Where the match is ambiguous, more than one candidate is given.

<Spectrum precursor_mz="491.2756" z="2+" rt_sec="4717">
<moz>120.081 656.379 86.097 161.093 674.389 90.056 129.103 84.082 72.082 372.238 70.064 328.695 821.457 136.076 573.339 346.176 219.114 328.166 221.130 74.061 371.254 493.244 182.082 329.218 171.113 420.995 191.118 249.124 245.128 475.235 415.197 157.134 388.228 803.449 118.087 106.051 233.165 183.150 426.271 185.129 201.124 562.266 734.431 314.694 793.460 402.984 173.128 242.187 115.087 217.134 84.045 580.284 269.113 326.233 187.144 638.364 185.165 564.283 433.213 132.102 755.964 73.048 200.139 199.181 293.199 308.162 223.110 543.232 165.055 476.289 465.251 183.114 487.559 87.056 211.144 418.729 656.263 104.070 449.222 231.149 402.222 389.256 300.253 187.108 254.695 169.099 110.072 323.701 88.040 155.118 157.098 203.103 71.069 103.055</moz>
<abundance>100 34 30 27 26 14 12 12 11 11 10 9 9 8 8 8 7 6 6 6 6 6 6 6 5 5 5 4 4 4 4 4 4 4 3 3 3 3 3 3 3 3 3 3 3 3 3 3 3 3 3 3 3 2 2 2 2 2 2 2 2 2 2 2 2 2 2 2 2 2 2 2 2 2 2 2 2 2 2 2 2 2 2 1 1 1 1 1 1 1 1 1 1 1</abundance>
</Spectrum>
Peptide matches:
* KLSPFTFAA - 99%
Mods: none
Elemental formula: C48H72N10O12
Theoretical neutral mass: 980.5331 Da
Error: +3.6 ppm
Cleavages seen: 7 of 8
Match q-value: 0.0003
Protein: V-type proton ATPase 116 kDa subunit a 3 (TCIRG1, Q13488)
Location: 819-827
Species: Homo sapiens
Order taken from the database: K1-L2
Peaks accounted for: imm(F) at 120.081, b6-H2O at 656.379, imm(L/I) at 86.097, y2 at 161.093, b6 at 674.389, y1 at 90.056, imm(K-NH3) at 84.082, imm(P) at 70.064, b6-H2O^2 at 328.695, b7 at 821.457, b5 at 573.339, PFT internal at 346.176, FA internal at 219.114, PFT-H2O internal at 328.166, FT-CO internal at 221.130, imm(T) at 74.061, PFTF internal at 493.244, b3 at 329.218, FA-CO internal at 191.118, FT internal at 249.124, PF internal at 245.128, b7-H2O at 803.449, b4 at 426.271, LS internal at 201.124, a7 at 793.460, LS-CO internal at 173.128, b2 at 242.187, PF-CO internal at 217.134, PFTFA internal at 564.283, SPFT internal at 433.213, y3 at 308.162, LS-H2O internal at 183.114, b7-H2O^2 at 402.222

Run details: The origin of the sample is Homo sapiens. Experimental condition: extract: MHC class I immunoprecipitated peptides. The peptides went into the measurement without being digested by a protease. Instrument for these spectra: orbitrap.